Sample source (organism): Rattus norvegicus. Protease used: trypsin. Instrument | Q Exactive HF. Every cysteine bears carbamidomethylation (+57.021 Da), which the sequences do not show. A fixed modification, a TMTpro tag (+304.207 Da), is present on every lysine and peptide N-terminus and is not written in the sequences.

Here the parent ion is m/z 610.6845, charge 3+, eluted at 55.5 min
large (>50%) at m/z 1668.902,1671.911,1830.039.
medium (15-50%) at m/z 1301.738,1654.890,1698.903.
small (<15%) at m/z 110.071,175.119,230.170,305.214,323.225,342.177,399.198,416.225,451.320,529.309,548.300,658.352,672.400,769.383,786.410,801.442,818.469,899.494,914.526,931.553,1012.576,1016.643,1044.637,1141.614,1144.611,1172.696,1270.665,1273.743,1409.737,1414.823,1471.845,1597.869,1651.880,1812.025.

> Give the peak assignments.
{"175.119": "y1", "416.225": "y4", "529.309": "y5", "658.352": "y6", "786.410": "y7", "899.494": "y8", "1012.576": "y9", "1141.614": "y10", "1270.665": "y11", "818.469": "b4", "931.553": "b5", "1044.637": "b6", "1172.696": "b7", "1301.738": "b8", "1414.823": "b9", "1471.845": "b10", "342.177": "y3-NH3", "399.198": "y4-NH3", "769.383": "y7-NH3", "1409.737": "y12-NH3", "672.400": "b3-NH3", "801.442": "b4-NH3", "914.526": "b5-NH3", "1016.643": "a6", "1273.743": "a8", "1830.039": "p", "305.214": "tag ion"}

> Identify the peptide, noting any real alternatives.
VREELIQELGPSR [high]